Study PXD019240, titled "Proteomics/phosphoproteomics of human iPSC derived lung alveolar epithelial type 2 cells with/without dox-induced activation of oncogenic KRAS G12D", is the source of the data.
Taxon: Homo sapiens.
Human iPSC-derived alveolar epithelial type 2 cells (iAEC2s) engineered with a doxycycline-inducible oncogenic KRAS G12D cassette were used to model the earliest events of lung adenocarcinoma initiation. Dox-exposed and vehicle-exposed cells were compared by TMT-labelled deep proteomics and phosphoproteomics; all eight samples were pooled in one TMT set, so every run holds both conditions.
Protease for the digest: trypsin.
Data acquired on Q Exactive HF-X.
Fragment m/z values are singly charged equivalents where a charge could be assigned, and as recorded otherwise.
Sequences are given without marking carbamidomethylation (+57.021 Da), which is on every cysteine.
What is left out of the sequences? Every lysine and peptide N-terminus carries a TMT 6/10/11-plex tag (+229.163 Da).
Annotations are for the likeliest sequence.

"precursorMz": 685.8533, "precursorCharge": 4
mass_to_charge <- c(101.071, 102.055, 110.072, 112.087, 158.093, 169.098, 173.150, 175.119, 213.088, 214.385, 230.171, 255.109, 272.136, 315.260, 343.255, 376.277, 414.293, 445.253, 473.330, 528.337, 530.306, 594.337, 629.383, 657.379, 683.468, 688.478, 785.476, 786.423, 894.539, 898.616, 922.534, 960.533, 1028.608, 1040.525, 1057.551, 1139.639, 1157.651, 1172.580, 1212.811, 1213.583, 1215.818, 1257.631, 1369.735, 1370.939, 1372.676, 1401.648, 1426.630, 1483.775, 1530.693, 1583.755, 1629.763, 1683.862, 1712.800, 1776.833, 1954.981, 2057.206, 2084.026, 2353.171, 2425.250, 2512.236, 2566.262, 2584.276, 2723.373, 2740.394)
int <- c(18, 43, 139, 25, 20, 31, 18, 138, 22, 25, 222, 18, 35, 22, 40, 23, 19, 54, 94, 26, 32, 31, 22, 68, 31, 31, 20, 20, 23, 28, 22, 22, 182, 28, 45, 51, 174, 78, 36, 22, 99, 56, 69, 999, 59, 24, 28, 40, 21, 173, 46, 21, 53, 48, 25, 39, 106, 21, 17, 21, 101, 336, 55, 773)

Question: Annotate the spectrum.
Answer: y1 175.119 | y4 445.253 | y7 1028.608 | y8 1157.651 | y10 1369.735 | y11 1483.775 | y13 1683.862 | y15 1954.981 | y16 2084.026 | b1 343.255 | b2 414.293 | b3 528.337 | b4 657.379 | b5 786.423 | b7 1057.551 | b9 1257.631 | b12 1583.755 | b13 1712.800 | b17 2353.171 | y1-NH3 158.093 | y2-NH3 272.136 | y8-H2O 1139.639 | b7-NH3 1040.525 | a1 315.260 | a4 629.383 | prec 2740.394 | imm E 102.055 | imm R-NH3 112.087 | cleaved tag 230.171

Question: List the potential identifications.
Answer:
1. LANEERDAENPDEPKEGVNR	very high, 99%

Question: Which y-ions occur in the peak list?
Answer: y1, y4, y7, y8, y10, y11, y13, y15 and y16.

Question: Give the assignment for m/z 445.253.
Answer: m/z: 445.253 | Ion: y4 | Description: the last 4 residues (GVNR), charge 1+